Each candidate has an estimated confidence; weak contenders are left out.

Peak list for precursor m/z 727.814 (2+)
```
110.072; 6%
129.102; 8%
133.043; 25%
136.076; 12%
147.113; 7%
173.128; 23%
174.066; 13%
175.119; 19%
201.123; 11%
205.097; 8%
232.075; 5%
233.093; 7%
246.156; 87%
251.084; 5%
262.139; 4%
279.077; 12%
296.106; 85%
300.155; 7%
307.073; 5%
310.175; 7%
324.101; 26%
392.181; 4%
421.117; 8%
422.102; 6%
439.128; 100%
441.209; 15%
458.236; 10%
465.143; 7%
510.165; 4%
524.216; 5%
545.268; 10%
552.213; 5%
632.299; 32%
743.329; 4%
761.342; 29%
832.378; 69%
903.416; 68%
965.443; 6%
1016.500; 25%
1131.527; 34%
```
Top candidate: C(cam)YDLAAESSPDAR (confidence 99%)
Modifications: carbamidomethylation on C1 | Share of listed intensity explained: 83% | Precursor neutral mass: 1453.613 Da
Ions assigned: 175.119 y1; 246.156 y2; 458.236 y4; 545.268 y5; 632.299 y6; 761.342 y7; 832.378 y8; 903.416 y9; 1016.500 y10; 1131.527 y11; 324.101 b2; 439.128 b3; 552.213 b4; 441.209 y4-NH3; 743.329 y7-H2O; 421.117 b3-H2O; 133.043 a1; 296.106 a2; 524.216 a4; 300.155 int DLA; 392.181 int YDL; 136.076 imm. Y

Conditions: The study's record names Spodoptera frugiperda and Trichoplusia ni. Conditions of this sample: strain: Sf21; material: cells; extract: tryptic peptides, high pH reversed-phase prefractionated; method: MaxQuant Andromeda peak list, HCD FTMS. Proteins were digested with trypsin. Fragments with a clear isotope pattern were recalculated as singly charged ions.